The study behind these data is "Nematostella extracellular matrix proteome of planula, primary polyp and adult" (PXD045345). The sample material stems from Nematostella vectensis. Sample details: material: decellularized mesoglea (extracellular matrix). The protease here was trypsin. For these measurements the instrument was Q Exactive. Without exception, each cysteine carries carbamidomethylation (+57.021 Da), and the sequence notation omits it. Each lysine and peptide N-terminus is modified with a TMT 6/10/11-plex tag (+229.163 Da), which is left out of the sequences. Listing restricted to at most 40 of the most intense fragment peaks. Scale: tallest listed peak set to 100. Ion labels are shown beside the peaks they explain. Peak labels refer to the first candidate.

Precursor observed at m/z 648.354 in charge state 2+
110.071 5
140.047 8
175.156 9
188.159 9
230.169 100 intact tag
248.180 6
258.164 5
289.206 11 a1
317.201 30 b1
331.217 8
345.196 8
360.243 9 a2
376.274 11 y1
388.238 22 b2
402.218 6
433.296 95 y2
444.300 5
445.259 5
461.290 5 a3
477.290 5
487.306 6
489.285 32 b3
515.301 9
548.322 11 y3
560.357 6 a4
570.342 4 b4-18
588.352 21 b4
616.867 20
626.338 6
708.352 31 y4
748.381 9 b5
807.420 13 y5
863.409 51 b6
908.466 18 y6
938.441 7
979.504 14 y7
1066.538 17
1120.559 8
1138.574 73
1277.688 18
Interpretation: SATVCDGK
Estimated probability: 99%
Could also be: none found
Chemical formula: C48[13C]8H96N12[15N]2O18S; Explained intensity: 67%; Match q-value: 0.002; Source protein: Uncharacterized protein (NEMVEDRAFT_v1g244012, A7SAP7); Location: 53-60; Species: Nematostella vectensis; Cleavage: one end was not made by the enzyme